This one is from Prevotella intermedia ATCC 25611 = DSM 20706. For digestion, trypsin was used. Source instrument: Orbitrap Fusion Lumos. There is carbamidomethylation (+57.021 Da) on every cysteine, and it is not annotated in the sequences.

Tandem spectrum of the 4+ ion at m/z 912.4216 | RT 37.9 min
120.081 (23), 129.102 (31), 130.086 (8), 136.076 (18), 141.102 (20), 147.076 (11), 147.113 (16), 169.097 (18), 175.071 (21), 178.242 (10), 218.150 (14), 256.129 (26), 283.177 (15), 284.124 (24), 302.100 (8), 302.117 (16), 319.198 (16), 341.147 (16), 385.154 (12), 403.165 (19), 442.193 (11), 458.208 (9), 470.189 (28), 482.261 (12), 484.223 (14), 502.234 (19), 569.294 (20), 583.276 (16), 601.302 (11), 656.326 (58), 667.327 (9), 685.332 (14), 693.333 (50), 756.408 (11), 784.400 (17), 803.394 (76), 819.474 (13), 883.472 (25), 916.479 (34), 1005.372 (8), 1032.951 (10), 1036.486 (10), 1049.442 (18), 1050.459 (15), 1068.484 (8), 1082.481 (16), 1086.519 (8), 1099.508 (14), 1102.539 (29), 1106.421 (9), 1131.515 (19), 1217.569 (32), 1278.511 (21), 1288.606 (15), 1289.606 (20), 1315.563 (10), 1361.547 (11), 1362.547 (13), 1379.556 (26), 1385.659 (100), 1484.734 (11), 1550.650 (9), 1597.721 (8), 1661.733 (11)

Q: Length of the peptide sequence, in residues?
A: Length: 34 residues.

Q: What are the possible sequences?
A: SSVNM[+15.9949]YDHVNDTPGKPGM[+15.9949]TVVPADGELFSSYTAK - 99%

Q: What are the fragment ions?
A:
imm(F) 120.081
y1-H2O 129.102
y1-NH3 130.086
imm(Y) 136.076
PA-CO internal 141.102
a2 147.076
y1 147.113
PA internal 169.097
b2 175.071
y2 218.150
b3-H2O 256.129
PGK internal 283.177
PAD internal 284.124
DGE internal 302.100
PGM[+15.9949] internal 302.117
y3 319.198
PADG internal 341.147
PGM[+15.9949]T internal 403.165
PADGE internal 470.189
y4 482.261
PGM[+15.9949]TV internal 502.234
y5 569.294
PADGEL internal 583.276
PGM[+15.9949]TVV internal 601.302
y6 656.326
y13²⁺ 693.333
y7 803.394
y8 916.479
b9 1049.442
y10 1102.539
b21²⁺ 1131.515
y11 1217.569
b11 1278.511
y12 1288.606
y12 13C 1289.606
b12-CH4SO 1315.563
b12-H2O 1361.547
b12-H2O 13C 1362.547
b12 1379.556
y13 1385.659
y14 1484.734
b15-CH4SO 1597.721
b15 1661.733

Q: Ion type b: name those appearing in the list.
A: b2, b9, b11, b12, b15 and b21.

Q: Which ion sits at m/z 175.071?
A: The peak at m/z 175.071 belongs to b2, i.e. the first 2 residues (SS), charge 1+.

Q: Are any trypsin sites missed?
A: The peptide contains none.

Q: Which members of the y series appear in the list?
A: y1, y2, y3, y4, y5, y6, y7, y8, y10, y11, y12, y13 and y14.